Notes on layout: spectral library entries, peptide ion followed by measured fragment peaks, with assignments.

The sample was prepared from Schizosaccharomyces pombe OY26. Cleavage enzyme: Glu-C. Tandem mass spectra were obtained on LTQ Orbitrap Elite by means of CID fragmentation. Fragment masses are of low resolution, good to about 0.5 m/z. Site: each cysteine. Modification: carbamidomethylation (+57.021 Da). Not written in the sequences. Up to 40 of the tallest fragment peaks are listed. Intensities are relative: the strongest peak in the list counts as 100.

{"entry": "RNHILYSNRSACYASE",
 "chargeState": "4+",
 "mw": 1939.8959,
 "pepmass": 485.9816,
 "peaks": {"147.95": [5, "y1"],"199.08": 4,"235.07": [15, "y2"],"261.26": [9, "b4++"],"317.76": [8, "b5++"],"391.25": [5, "b3-NH3"],"408.26": [19, "b3"],"409.26": [4, "b3 13C"],"427.81": 4,"438.42": 6,"442.72": [6, "b7++"],"444.89": 5,"449.66": 8,"457.34": 5,"458.38": 4,"492.01": 21,"515.85": 22,"521.36": [5, "b4"],"536.90": 20,"546.20": [62, "b13+++"],"560.67": 6,"563.96": 5,"569.94": [100, "b14+++"],"570.99": 6,"583.92": 7,"589.88": 9,"592.94": 32,"598.98": [87, "b15+++"],"622.35": 4,"636.56": 11,"645.35": [12, "y11-H2O++"],"645.99": 8,"657.11": [4, "b11++"],"691.57": 9,"692.89": 5,"693.59": 4,"702.14": [19, "y12-H2O++ or y12-NH3++"],"737.13": [41, "b12++"],"818.77": [37, "b13++"],"854.29": [15, "b14++"]}}
Confidence: 99%

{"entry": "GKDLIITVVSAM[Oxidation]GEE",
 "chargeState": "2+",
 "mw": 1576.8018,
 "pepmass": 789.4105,
 "peaks": {"333.99": [10, "y3"],"386.22": [8, "a4"],"481.17": [23, "y4"],"492.16": 22,"509.30": [10, "b5-H2O"],"527.28": [30, "b5"],"528.35": [8, "b5 13C"],"552.13": [14, "y5"],"591.28": 18,"612.33": [15, "a6"],"622.38": [10, "b6-H2O"],"639.23": [55, "y6"],"640.35": [80, "b6"],"641.37": [13, "b6 13C"],"671.76": 17,"674.44": 10,"690.28": 11,"711.29": 8,"728.28": 13,"738.25": [73, "y7"],"739.33": [29, "y7 13C"],"741.39": [21, "b7"],"748.37": 32,"749.43": 10,"757.63": 10,"805.43": 9,"822.42": [17, "b8-H2O"],"837.30": [18, "y8"],"840.53": [50, "b8"],"841.51": [21, "b8 13C"],"849.40": 40,"850.39": 18,"921.56": [12, "b9-H2O"],"938.41": [49, "y9"],"939.50": [100, "b9"],"940.57": [40, "b9 13C"],"948.50": 29,"949.47": 12,"1051.36": [28, "y10"],"1052.44": [13, "y10 13C"]}}
Confidence: 99%